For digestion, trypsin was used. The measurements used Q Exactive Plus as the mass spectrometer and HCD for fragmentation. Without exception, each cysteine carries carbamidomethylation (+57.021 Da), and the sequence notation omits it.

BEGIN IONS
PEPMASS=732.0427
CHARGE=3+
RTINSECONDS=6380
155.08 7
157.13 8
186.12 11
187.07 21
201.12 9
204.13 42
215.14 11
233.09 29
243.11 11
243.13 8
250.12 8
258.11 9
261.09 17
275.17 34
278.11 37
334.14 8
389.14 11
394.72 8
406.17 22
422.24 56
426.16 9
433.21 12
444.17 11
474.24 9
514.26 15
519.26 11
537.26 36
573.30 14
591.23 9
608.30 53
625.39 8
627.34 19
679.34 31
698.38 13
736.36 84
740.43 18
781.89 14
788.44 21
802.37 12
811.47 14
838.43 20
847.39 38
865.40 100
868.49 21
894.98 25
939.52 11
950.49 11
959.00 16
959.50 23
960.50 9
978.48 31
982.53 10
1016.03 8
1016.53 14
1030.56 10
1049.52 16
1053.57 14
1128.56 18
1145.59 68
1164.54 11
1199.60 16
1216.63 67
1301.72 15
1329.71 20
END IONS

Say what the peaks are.
a2 = 250.12 | internal DAA = 258.11 | b2-17 = 261.09 | b2 = 278.11 | b3-17 = 389.14 | b6^2 = 394.72 | b3 = 406.17 | b4 = 519.26 | y6 = 537.26 | y7 = 608.30 | y8 = 679.34 | y16^2 = 781.89 | b6 = 788.44 | y17^2 = 838.43 | y18^2 = 894.98 | y19-17^2 = 950.49 | y19^2 = 959.00 | y19^2 13C = 959.50 | b17^2 = 960.50 | y20^2 = 1016.03 | y20^2 13C = 1016.53 | b8 = 1030.56 | y13 = 1164.54

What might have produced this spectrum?
YNQLLRIEEALGDAAVYAGAG (prob. 0.99)

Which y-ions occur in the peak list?
y6, y7, y8, y13, y16, y17, y18, y19 and y20.

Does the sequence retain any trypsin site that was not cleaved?
1; cleavage was missed after R6.